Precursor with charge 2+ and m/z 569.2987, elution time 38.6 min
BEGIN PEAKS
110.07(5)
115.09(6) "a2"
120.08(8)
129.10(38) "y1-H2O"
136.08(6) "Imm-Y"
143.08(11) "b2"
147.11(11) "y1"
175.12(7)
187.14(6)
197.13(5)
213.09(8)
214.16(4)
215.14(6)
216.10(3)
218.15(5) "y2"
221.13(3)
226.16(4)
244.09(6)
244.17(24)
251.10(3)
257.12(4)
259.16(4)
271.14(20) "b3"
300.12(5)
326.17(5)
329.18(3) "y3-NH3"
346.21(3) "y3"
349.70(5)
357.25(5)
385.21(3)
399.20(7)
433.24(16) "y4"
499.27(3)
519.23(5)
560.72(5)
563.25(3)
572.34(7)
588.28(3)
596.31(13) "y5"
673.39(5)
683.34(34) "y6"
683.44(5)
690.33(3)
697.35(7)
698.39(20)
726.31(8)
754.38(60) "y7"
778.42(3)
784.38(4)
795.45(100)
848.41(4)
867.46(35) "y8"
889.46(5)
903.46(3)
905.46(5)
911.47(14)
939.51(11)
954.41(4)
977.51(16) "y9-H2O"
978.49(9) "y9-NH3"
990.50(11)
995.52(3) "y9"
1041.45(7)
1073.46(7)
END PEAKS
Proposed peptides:
1. AAQLASYSQAK (0.99)
Modified residues: none
Mass error: +0.2 ppm
Cleavages seen: 9 of 10
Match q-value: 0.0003
Observed mass: 1136.583 Da
Specificity: one end was not made by the enzyme
Stretches of unproven order: none

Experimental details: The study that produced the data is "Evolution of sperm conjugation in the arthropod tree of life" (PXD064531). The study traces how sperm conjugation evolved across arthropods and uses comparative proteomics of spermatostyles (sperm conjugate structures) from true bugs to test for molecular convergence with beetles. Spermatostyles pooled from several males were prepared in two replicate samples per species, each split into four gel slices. Conditions of this sample: organism: Cuerna striata; material: spermatostyles (pooled from several males); extract: SDS-PAGE gel slice, in-gel tryptic digest; fraction: gel slice 4. The digesting enzyme was trypsin. Spectrometer: Orbitrap Fusion Lumos.